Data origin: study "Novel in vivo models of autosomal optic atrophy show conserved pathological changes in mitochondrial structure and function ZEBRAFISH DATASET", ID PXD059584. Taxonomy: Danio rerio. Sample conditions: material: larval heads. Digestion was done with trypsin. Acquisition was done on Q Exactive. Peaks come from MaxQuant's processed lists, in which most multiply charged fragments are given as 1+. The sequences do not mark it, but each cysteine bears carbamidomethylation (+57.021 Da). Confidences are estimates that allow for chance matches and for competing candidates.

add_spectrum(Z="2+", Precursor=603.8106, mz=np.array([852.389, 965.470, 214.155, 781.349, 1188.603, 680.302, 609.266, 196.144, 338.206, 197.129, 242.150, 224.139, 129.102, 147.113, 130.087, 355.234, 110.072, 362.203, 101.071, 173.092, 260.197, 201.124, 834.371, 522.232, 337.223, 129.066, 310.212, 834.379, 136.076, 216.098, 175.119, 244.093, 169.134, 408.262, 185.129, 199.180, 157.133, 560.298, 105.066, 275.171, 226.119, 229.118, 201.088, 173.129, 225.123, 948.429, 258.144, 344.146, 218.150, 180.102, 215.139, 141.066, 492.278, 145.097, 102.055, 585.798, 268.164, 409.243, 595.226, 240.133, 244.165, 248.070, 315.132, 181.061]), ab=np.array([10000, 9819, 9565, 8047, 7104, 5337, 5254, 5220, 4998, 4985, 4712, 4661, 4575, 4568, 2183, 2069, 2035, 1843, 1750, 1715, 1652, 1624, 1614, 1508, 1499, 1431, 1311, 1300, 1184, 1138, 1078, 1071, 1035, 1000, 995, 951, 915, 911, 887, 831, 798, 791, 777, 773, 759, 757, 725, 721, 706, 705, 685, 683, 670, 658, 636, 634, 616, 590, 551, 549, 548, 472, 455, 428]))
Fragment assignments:
147.113  y1 +K
275.171  y2 +Q
362.203  y3 +S
522.232  y4 +C
609.266  y5 +S
680.302  y6 +A
781.349  y7 +T
852.389  y8 +A
965.470  y9 +L
242.150  b2 +QL
355.234  b3 +L
129.102  y1-H2O
130.087  y1-NH3
258.144  y2-NH3
834.379  y8-H2O
224.139  b2-H2O
225.123  b2-NH3
337.223  b3-H2O
338.206  b3-NH3
408.262  b4-H2O
409.243  b4-NH3
101.071  a1
214.155  a2
145.097  int AT-CO
157.133  int LA-CO
173.092  int AT
185.129  int LA
216.098  int SQ
248.070  int SC
Potential peptides:
* QLLATASCSQK: confident
Mods: only the fixed ones
Elemental formula: C49H87N15O18S
Monoisotopic mass: 1205.6074 Da
Mass error: -0.6 ppm
Backbone bonds with an ion: 9 of 10
Species: Danio rerio
Order not fixed by the main ion series: Q1-L2